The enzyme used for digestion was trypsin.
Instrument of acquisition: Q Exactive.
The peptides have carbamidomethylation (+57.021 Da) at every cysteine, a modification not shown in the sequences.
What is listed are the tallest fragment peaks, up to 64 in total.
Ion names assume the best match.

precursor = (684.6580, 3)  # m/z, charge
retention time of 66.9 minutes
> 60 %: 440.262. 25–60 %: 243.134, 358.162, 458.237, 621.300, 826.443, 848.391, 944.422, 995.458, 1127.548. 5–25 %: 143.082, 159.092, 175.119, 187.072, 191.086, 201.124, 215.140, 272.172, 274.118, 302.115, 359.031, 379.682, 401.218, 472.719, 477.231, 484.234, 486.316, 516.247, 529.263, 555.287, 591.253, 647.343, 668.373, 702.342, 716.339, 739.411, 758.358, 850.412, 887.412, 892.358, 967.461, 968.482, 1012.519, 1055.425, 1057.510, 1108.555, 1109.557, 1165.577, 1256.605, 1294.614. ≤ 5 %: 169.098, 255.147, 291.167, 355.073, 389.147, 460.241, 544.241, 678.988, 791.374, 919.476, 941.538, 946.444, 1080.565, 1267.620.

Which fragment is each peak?
  944.422 y8
  621.300 y5
  458.237 y4
  995.458 b9
  848.391 b8
  379.682 y6²⁺
  175.119 y1
  1294.614 b12
  758.358 y6
  716.339 b13²⁺
  967.461 a9
  591.253 b5
  472.719 y8²⁺
  529.263 y9²⁺
  1057.510 y9
  887.412 y7
  1109.557 b10 iso1
  1165.577 b11
  1108.555 b10
  201.124 int(LS)
  401.218 y3
  187.072 int(GE)
  678.988 prec-NH3³⁺
  791.374 b7

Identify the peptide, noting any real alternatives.
FGRDDLSGFIGEHYGPER, probability 0.98
Likely also present: IEDWSALDPAPR (2+), giving b2 243.134, y2 272.172, b3 358.162, y4 440.262, b4 544.241, y5 555.287, y6 668.373, y7 739.411, y8 826.443, y9 1012.519, y10 1127.548